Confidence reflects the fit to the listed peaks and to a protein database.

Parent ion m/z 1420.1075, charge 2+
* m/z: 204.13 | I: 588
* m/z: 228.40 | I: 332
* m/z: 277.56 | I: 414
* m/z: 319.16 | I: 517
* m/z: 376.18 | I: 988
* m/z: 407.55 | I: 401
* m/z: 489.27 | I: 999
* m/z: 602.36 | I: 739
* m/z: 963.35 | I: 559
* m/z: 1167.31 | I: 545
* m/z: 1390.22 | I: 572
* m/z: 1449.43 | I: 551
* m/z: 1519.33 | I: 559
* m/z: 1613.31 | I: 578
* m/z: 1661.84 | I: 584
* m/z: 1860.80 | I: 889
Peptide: YTNWNDGEPNNTGDGEDC(+57.02)VVILGN(+0.98)GK, 55%
Explained peaks: 204.13 is y2, 319.16 is y3, 376.18 is y4, 489.27 is y5, 602.36 is y6, 963.35 is b8-17

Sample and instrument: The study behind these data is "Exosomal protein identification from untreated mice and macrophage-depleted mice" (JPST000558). Sample species: Mus musculus. Exosomes isolated from mouse plasma; proteomic LC-MS/MS on a Q Exactive. The sample: material: plasma-derived exosomes; treatment: untreated. Proteins were proteolysed with trypsin. Analysis was carried out on Q Exactive.